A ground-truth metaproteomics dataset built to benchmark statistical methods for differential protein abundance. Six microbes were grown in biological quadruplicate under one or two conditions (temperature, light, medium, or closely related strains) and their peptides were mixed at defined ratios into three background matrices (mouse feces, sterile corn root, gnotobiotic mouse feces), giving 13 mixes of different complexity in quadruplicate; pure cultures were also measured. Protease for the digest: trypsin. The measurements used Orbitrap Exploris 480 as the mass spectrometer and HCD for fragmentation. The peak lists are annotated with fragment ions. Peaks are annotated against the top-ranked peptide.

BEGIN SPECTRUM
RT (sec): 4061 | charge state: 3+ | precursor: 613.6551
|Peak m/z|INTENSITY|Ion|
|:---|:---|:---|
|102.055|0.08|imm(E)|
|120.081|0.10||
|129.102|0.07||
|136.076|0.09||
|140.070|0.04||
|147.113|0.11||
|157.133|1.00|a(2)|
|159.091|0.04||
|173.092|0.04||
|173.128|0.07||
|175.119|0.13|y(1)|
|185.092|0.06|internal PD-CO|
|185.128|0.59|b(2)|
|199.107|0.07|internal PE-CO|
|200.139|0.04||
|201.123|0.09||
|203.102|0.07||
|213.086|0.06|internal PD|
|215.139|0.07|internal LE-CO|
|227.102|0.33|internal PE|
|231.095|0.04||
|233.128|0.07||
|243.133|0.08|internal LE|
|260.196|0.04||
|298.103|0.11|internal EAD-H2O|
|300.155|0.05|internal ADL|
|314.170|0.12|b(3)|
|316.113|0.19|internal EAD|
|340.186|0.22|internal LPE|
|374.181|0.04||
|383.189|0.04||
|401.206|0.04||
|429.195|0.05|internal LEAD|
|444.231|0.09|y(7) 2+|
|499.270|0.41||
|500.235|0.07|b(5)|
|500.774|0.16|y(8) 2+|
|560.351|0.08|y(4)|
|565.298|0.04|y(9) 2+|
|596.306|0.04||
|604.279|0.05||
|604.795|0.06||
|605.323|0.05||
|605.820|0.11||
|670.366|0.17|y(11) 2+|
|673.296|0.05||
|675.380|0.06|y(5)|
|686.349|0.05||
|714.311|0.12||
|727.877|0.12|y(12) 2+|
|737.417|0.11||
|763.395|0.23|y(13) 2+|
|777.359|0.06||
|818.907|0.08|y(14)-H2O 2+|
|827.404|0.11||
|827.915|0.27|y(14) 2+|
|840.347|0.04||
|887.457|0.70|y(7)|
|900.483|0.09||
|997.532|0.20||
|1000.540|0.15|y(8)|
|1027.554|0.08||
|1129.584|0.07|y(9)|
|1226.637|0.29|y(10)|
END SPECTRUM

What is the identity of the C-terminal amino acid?
Residue: arginine (R).

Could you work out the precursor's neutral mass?
1837.943 Da; that is (m/z − 1.00728) times 3.

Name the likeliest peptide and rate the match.
ALEADLPELPDDKKER
Conf.: 99%